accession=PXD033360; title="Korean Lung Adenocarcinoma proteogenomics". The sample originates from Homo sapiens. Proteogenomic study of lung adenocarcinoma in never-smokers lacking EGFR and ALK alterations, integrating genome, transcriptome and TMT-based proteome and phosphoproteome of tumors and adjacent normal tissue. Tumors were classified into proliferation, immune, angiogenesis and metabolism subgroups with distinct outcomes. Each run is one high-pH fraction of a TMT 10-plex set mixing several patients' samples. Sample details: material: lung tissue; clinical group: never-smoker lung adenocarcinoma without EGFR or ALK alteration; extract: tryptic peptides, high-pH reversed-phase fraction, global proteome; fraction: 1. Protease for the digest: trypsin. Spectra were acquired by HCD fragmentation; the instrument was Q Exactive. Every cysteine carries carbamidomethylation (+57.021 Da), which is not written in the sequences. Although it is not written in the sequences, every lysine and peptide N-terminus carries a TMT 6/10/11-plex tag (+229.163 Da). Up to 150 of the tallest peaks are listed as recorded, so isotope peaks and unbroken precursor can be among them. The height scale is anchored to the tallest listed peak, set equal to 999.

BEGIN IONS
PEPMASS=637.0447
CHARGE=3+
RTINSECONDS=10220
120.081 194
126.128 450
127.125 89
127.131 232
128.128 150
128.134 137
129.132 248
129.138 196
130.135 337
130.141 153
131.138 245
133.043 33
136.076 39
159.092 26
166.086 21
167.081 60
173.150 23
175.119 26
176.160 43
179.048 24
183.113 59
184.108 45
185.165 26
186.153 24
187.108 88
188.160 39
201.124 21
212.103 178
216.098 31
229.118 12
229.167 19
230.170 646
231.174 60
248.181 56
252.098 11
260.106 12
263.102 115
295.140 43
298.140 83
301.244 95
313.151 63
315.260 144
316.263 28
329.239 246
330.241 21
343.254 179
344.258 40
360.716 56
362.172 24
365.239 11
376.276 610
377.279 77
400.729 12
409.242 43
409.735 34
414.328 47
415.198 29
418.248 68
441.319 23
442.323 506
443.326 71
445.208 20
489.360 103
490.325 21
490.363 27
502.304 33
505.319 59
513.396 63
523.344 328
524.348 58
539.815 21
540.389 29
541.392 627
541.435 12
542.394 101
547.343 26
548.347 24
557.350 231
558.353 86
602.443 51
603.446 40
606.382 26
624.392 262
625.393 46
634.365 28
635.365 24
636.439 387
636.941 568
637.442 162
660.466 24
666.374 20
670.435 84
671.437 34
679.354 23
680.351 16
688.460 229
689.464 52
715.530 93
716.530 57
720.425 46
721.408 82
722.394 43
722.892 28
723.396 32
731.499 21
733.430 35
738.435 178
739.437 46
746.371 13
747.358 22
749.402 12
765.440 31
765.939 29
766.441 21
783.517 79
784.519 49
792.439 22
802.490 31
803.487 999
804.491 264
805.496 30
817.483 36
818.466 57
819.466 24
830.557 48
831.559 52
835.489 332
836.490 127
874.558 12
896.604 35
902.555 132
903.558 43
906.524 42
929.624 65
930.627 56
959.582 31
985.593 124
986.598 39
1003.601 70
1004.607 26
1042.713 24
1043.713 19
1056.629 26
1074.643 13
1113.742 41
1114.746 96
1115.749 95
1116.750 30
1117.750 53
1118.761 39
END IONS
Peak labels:
- 376.276: y1 +K
- 523.344: y2 +F
- 624.392: y3 +T
- 738.435: y4 +N
- 835.489: y5 +P
- 418.248: y5++
- 906.524: y6 +A
- 329.239: b1 +V
- 442.323: b2 +L
- 541.392: b3 +V
- 688.460: b4 +F
- 803.487: b5 +D
- 902.555: b6 +V
- 1003.601: b7 +T
- 1074.643: b8 +A
- 606.382: y3-H2O
- 720.425: y4-H2O
- 721.408: y4-NH3
- 360.716: y4-H2O++
- 817.483: y5-H2O
- 818.466: y5-NH3
- 409.242: y5-H2O++
- 409.735: y5-NH3++
- 985.593: b7-H2O
- 1056.629: b8-H2O
- 301.244: a1
- 414.328: a2
- 513.396: a3
- 660.466: a4
- 874.558: a6
- 183.113: internal VT-H2O
- 184.108: internal PN-CO
- 201.124: internal VT
- 212.103: internal PN
- 216.098: internal NT
- 263.102: internal FD
- 295.140: internal PNT-H2O
- 313.151: internal PNT
- 362.172: internal VFD
- 120.081: imm(F)
- 230.170: cleaved tag
- 126.128: reporter
- 127.125: reporter
- 127.131: reporter
- 128.128: reporter
- 128.134: reporter
- 129.132: reporter
- 129.138: reporter
- 130.135: reporter
- 130.141: reporter
- 131.138: reporter
- 231.174: cleaved tag 13C
- 330.241: b1 13C
- 377.279: y1 13C
- 443.326: b2 13C
- 524.348: y2 13C
- 542.394: b3 13C
- 625.393: y3 13C
- 689.464: b4 13C
- 739.437: y4 13C
- 804.491: b5 13C
- 805.496: b5 13C2
- 819.466: y5-NH3 13C
- 836.490: y5 13C
- 903.558: b6 13C
- 986.598: b7-H2O 13C
- 1004.607: b7 13C
Top candidate: VLVFDVTAPNTFK - 0.99
Molecular formula: C85[13C]8H147N17[15N]2O23
Calculated mass: 1908.1126 Da
Bonds covered: 12 of 12
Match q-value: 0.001
Protein: Ras-related protein Rab-7a (RAB7A, P51149)
Position in protein: 85-97
Protein's organism: Homo sapiens
Precursor neutral mass: 1908.112 Da
Termini: one end was not made by the enzyme
Residues the ladder does not order: none